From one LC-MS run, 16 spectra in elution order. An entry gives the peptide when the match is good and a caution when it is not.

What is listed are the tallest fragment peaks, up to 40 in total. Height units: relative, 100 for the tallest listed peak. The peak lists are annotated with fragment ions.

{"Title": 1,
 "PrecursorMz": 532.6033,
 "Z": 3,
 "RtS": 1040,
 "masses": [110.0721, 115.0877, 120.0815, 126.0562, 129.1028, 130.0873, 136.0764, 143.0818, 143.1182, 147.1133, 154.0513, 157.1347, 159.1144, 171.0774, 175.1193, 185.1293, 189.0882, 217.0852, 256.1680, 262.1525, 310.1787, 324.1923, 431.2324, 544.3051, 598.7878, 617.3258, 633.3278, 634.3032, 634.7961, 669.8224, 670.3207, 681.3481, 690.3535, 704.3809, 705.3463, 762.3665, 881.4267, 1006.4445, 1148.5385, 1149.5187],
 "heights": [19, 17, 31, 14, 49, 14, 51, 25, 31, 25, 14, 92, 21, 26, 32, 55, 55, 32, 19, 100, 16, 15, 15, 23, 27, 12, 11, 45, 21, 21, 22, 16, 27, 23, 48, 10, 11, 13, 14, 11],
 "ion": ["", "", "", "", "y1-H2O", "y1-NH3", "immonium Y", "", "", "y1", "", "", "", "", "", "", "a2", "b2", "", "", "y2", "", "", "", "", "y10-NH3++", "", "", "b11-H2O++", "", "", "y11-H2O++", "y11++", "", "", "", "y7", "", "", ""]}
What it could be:
* SEEQLKE(me)EGIEYK: 15%
* SEEQLKEE(me)GIEYK: 15%
* SEEQLKEEGIE(me)YK: 10%
* something unlisted: 60%
The doubt is over which residue is modified.
Precursor neutral mass: 1594.788 Da

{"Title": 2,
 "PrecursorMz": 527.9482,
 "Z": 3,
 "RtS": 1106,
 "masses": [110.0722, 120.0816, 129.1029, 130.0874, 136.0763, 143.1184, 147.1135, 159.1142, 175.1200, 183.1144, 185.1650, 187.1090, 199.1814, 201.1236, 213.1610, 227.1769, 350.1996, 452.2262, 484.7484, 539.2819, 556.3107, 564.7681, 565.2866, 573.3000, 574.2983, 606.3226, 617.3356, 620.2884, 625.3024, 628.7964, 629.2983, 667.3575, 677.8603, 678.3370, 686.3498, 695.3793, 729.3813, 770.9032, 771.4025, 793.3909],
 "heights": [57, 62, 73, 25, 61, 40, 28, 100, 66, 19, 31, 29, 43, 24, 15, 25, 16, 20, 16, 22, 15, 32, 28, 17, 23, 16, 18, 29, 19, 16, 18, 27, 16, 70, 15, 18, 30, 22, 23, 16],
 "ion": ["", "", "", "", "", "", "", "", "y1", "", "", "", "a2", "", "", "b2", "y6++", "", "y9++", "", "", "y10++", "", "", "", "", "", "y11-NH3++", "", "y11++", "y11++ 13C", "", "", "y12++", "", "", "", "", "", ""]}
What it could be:
* IIVQC(cam)GPDVGRPDR: 90%
Mass error: +8.5 ppm; Share of listed intensity explained: 27%; Bonds covered: 6 of 13; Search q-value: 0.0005; Precursor neutral mass: 1580.823 Da

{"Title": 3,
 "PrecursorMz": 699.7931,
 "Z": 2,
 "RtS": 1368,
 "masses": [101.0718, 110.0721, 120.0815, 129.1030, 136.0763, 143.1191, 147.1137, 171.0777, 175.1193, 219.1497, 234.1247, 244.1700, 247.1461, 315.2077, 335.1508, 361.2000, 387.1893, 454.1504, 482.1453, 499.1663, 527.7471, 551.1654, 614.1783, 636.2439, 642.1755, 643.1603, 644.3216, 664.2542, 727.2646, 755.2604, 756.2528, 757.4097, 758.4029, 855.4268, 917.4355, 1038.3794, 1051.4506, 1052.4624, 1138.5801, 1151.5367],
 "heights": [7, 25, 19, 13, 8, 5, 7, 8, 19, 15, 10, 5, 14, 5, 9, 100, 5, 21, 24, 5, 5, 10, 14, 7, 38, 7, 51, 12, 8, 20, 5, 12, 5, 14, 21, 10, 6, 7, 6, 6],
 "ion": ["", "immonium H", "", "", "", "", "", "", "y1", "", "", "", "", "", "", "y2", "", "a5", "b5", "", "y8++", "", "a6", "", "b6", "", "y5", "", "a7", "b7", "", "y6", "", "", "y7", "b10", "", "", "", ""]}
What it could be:
* C(pyrocam)GSGHC(cam)IPADWR: 70%
* something unlisted: 30%
Precursor neutral mass: 1397.572 Da

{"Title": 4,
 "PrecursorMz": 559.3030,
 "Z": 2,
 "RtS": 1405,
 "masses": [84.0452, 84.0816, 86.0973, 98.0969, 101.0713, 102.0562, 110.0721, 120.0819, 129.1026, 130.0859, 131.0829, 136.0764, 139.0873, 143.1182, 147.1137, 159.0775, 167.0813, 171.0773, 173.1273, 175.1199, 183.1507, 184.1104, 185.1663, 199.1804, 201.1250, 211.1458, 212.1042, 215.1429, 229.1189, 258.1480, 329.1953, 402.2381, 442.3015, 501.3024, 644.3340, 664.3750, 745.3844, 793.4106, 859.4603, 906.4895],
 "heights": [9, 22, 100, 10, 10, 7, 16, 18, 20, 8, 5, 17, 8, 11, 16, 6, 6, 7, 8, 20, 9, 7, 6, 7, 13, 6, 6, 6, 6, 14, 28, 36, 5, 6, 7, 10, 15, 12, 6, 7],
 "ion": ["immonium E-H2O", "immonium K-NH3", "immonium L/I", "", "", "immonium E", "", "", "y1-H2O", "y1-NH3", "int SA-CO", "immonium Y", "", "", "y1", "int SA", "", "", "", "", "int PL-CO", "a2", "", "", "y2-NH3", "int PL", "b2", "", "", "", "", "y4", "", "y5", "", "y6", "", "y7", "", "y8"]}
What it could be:
* (cam)-GPLEYVPSAK: 70%
* something unlisted: 30%
Precursor neutral mass: 1116.591 Da

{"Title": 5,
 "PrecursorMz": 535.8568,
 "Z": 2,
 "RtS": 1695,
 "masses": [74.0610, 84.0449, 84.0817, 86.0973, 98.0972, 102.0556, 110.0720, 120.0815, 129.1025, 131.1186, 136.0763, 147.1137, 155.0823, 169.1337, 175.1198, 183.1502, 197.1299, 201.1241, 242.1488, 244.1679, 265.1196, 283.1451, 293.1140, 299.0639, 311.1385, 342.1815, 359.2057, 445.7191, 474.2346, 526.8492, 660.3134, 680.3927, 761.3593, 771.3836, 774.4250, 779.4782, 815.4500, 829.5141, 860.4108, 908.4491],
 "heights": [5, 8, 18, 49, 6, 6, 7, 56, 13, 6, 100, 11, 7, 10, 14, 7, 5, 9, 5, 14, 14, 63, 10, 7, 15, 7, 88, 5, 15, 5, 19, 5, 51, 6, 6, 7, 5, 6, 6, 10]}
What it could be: no reliable match
Precursor neutral mass: 1069.699 Da

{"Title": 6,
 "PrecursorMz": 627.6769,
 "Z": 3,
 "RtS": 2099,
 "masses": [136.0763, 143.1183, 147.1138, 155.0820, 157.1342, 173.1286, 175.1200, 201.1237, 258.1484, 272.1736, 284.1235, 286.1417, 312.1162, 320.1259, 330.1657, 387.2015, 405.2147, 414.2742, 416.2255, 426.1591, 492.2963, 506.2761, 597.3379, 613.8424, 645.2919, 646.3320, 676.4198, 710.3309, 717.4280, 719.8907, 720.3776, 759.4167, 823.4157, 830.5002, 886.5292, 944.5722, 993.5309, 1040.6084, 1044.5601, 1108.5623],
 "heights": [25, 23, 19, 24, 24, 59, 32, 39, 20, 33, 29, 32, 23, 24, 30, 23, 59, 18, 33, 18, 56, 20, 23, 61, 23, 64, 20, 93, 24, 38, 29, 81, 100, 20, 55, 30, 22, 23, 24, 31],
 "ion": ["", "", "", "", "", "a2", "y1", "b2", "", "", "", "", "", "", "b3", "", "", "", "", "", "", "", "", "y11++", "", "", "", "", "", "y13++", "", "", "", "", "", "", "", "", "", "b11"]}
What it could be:
* TVEIPDPVEAGEEVK(me)VR: 20%
* TVEIPDPVEAGE(me)EVKVR: 5%
* TVEIPDPVEAGEE(me)VKVR: 5%
* TVEIPDPVE(me)AGEEVKVR: 5%
* something unlisted: 65%
The doubt is over which residue is modified.
Precursor neutral mass: 1880.009 Da

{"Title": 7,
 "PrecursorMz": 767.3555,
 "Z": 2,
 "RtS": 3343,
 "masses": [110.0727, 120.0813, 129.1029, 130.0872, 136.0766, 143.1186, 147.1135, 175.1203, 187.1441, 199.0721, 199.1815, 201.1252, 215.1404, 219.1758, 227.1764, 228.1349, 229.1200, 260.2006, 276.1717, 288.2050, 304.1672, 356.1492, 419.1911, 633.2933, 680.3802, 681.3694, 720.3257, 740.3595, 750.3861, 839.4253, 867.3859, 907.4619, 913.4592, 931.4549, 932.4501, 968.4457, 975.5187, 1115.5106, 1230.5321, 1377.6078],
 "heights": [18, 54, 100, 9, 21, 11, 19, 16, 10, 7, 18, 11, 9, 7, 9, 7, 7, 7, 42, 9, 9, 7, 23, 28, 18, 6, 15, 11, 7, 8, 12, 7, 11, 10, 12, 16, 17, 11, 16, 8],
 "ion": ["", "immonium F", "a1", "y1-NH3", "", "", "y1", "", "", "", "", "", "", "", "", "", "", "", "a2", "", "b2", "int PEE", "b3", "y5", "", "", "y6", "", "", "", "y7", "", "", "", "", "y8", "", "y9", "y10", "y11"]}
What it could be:
* (cam)-VFDFTFSPEEMK: 85%
* something unlisted: 15%
Mass error: +7.0 ppm; Share of listed intensity explained: 57%; Bonds covered: 8 of 11; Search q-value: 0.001; Precursor neutral mass: 1532.696 Da

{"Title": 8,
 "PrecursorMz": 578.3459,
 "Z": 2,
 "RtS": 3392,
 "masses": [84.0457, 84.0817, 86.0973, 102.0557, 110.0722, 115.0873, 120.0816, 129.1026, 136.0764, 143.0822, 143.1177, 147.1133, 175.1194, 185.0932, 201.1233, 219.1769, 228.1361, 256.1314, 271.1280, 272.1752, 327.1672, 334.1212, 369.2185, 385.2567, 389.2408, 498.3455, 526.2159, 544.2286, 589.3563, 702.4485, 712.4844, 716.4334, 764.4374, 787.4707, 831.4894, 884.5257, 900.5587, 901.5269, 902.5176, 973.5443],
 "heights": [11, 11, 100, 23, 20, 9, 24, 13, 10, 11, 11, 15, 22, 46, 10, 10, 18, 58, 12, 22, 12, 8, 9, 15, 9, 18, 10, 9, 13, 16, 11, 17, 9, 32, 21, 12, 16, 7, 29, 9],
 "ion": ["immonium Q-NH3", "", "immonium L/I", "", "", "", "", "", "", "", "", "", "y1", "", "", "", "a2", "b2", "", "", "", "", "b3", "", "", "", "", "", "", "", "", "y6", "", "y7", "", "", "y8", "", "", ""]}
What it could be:
* (fo)-QVIASDLIIR: 40%
* something unlisted: 60%
Precursor neutral mass: 1154.677 Da

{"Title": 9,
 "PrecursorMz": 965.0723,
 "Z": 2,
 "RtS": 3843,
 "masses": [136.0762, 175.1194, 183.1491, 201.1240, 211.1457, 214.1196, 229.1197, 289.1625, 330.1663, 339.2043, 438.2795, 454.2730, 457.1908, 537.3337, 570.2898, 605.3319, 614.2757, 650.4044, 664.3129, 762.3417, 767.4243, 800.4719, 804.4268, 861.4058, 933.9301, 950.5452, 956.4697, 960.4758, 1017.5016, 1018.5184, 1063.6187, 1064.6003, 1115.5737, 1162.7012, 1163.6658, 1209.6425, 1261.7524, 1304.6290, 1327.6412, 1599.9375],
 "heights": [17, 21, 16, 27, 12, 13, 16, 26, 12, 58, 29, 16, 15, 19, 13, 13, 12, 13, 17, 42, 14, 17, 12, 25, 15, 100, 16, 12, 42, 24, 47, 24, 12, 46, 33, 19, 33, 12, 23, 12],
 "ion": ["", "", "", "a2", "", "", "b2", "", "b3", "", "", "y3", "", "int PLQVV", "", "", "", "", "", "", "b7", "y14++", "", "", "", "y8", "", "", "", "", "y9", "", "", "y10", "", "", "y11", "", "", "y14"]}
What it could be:
* DITPLQVVLPNTALH(cam)LK: 40%
* something unlisted: 60%
Precursor neutral mass: 1928.130 Da

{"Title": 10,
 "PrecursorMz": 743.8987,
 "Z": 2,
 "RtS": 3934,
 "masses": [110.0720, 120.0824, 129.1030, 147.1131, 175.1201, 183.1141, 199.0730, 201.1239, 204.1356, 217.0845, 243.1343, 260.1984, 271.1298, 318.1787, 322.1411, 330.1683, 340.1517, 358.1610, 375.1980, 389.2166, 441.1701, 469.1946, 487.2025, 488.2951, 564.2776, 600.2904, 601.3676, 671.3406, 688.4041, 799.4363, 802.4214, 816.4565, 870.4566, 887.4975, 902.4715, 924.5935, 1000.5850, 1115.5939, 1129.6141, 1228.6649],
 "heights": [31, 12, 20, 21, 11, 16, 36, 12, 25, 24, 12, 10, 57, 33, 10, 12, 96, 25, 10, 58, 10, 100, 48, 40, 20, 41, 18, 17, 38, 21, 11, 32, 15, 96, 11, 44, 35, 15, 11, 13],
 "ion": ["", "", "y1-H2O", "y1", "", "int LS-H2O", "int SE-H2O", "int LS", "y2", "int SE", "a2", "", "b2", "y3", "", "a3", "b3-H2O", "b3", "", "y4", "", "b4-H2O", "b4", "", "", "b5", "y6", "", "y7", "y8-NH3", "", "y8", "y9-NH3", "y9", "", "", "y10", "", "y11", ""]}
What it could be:
* (fo)-ELSEIAQSIVANGK: 90%
Mass error: +10.3 ppm; Share of listed intensity explained: 77%; Bonds covered: 11 of 13; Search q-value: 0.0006; Precursor neutral mass: 1485.783 Da

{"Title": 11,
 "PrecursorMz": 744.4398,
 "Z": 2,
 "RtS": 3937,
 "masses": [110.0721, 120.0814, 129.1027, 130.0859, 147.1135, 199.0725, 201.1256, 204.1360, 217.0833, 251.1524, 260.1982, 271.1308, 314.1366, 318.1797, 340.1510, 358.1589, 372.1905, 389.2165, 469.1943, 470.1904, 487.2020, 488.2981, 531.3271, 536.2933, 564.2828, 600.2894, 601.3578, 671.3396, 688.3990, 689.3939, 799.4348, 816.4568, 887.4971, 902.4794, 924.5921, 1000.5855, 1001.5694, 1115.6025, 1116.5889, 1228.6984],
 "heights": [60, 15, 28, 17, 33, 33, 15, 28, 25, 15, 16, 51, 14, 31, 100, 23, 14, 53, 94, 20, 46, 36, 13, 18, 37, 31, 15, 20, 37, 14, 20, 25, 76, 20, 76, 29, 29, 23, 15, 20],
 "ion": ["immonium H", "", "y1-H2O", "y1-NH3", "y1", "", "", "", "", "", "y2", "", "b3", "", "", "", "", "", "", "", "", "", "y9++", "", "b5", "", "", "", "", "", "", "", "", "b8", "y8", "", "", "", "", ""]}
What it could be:
* (fo)-IGDLHPQIVNLLK: 85%
* something unlisted: 15%
Mass error: +9.6 ppm; Share of listed intensity explained: 24%; Bonds covered: 6 of 12; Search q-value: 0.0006; Precursor neutral mass: 1486.865 Da

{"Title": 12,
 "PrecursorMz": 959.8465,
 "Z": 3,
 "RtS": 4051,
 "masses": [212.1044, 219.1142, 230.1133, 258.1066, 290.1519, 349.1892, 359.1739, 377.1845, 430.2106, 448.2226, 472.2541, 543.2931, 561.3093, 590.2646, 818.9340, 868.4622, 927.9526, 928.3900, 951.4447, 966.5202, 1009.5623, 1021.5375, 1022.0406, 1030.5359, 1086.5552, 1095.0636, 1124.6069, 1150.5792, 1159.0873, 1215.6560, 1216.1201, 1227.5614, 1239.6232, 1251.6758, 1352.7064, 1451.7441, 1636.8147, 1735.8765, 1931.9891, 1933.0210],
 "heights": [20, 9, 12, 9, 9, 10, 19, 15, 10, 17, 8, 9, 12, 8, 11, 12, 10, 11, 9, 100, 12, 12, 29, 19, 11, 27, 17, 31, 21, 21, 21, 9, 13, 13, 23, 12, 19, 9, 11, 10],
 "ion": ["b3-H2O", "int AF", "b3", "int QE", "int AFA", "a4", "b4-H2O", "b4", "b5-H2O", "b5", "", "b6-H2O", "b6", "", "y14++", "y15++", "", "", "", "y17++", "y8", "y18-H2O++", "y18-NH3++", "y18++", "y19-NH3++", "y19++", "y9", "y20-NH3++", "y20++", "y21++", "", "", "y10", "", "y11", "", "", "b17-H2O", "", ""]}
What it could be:
* ASAFALQEQPVVNAVIDDTTK(me)EVVYR: 60%
* ASAFALQEQPVVNAVIDDTTKE(me)VVYR: 20%
* something unlisted: 20%
The doubt is over which residue is modified.
Precursor neutral mass: 2876.518 Da

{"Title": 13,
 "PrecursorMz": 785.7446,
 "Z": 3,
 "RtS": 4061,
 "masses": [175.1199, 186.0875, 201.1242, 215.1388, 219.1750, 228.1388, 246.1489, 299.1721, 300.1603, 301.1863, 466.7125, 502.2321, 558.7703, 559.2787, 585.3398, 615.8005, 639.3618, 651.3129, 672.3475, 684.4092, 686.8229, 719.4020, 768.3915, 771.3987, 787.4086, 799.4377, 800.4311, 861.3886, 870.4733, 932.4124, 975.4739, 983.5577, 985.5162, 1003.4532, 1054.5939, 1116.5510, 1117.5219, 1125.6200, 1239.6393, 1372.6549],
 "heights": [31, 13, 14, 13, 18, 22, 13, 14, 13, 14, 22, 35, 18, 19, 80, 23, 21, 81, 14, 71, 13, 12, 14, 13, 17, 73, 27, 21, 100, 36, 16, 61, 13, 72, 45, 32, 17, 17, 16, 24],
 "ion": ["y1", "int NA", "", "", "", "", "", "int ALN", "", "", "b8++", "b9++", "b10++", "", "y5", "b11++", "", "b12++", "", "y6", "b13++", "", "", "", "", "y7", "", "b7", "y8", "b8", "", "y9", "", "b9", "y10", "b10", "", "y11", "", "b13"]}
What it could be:
* ARPEDYEAALNAALADVPELAR: 99%
Mass error: +10.7 ppm; Share of listed intensity explained: 74%; Bonds covered: 12 of 21; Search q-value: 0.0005; Precursor neutral mass: 2354.212 Da

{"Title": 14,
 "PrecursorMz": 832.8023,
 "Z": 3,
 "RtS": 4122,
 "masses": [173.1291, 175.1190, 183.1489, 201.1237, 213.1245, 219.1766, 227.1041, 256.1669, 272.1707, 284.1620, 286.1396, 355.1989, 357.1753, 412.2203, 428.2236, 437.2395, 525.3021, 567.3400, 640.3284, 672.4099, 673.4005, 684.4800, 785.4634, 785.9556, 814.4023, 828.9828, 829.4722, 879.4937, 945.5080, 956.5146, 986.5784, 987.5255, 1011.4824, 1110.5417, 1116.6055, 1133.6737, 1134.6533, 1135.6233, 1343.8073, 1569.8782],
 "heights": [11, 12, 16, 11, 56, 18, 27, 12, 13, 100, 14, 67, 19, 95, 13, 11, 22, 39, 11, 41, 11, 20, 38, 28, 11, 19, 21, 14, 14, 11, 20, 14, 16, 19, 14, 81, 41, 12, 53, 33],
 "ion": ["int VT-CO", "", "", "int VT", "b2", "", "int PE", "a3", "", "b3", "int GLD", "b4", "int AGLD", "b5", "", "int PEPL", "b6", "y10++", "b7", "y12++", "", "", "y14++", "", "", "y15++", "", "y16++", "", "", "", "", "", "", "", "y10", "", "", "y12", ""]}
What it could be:
* (fo)-IAAAGLDVTSPEPLPTNHPLLTLK: 40%
* something unlisted: 60%
Precursor neutral mass: 2495.385 Da

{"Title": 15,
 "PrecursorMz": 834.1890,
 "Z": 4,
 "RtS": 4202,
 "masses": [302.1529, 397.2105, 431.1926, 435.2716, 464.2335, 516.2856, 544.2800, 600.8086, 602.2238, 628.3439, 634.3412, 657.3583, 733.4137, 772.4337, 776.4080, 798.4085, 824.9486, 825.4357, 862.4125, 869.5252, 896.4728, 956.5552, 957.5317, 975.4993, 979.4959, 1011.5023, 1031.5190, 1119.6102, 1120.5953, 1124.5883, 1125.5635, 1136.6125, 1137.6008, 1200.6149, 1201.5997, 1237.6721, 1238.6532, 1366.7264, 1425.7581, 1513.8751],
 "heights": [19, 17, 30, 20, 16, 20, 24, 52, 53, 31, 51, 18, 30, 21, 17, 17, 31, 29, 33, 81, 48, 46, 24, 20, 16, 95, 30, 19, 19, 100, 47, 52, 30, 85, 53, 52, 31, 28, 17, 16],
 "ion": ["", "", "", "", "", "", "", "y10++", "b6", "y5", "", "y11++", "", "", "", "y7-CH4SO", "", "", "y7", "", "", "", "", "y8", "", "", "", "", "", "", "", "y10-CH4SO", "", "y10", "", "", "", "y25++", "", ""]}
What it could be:
* C(pyrocam)TATNAAGTTQSHVLLLVQALPQISM(ox)PQEVR: 35%
* something unlisted: 65%
Precursor neutral mass: 3332.727 Da

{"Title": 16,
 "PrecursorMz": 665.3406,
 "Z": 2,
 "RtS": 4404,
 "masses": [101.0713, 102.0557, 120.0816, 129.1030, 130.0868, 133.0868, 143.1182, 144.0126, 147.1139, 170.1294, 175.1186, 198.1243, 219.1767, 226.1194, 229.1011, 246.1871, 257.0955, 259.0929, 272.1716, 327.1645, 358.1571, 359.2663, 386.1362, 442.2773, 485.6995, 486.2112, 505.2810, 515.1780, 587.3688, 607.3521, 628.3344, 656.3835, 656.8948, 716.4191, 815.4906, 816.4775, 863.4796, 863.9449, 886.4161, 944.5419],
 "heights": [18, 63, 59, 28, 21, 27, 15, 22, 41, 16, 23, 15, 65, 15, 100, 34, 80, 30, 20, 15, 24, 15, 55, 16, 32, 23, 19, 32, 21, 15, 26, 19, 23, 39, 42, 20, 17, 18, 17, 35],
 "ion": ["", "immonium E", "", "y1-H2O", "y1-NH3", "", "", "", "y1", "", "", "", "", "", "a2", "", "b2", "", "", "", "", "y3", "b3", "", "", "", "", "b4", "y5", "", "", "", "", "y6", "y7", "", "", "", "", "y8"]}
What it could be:
* C(pyrocam)LEEVEDLIVK: 75%
* something unlisted: 25%
Precursor neutral mass: 1328.667 Da

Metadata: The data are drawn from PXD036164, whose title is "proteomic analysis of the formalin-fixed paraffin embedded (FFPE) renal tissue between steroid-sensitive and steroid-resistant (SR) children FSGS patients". The analysed material came from Homo sapiens. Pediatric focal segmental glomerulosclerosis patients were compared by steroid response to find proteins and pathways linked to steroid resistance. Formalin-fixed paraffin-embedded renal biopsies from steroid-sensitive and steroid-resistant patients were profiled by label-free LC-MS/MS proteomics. The sample: material: kidney biopsy, formalin-fixed paraffin-embedded; clinical group: focal segmental glomerulosclerosis (children). The digest was prepared with trypsin. Spectra were acquired by HCD fragmentation; the instrument was Q Exactive HF.